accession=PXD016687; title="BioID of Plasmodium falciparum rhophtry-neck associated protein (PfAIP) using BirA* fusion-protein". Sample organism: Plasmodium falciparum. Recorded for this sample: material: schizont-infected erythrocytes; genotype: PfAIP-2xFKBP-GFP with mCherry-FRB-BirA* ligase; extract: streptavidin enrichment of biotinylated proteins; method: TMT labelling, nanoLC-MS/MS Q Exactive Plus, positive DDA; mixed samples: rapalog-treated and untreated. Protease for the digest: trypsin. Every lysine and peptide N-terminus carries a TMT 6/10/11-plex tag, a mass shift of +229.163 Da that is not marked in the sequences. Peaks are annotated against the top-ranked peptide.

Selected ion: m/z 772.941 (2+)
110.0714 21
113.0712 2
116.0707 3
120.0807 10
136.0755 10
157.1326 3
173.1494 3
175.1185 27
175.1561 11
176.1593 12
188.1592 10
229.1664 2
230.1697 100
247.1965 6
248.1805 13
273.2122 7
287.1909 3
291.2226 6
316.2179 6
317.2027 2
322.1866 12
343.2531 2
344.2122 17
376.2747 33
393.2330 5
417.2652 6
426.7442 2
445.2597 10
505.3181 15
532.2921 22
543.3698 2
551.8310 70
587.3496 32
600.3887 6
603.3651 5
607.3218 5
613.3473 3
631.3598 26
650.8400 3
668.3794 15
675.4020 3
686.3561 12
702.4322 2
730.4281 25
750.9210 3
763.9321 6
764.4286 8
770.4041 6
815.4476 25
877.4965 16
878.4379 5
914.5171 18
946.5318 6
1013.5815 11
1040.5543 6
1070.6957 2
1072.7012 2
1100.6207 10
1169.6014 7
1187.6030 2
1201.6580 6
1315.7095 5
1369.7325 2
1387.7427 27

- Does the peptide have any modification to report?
  No modification to report.

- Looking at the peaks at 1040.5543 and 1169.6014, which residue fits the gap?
  Delta = 129.0471; match: glutamate (E) (residue mass 129.0426).

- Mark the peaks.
  376.2747 = y(1), 505.3181 = y(2), 668.3794 = y(3), 815.4476 = y(4), 914.5171 = y(5), 1013.5815 = y(6), 1100.6207 = y(7), 1201.6580 = y(8), 344.2122 = b(1), 445.2597 = b(2), 532.2921 = b(3), 631.3598 = b(4), 730.4281 = b(5), 877.4965 = b(6), 1040.5543 = b(7), 1169.6014 = b(8), 613.3473 = b(4)-H2O, 316.2179 = a(1), 417.2652 = a(2), 603.3651 = a(4), 702.4322 = a(5), 763.9321 = p-H2O²⁺, 764.4286 = p-NH3²⁺, 120.0807 = imm(F), 136.0755 = imm(Y), 230.1697 = whole tag

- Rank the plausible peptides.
  NTSVVFYEK (almost certain)

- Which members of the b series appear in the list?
  b1, b2, b3, b4, b5, b6, b7 and b8.

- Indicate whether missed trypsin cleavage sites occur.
  No site was missed.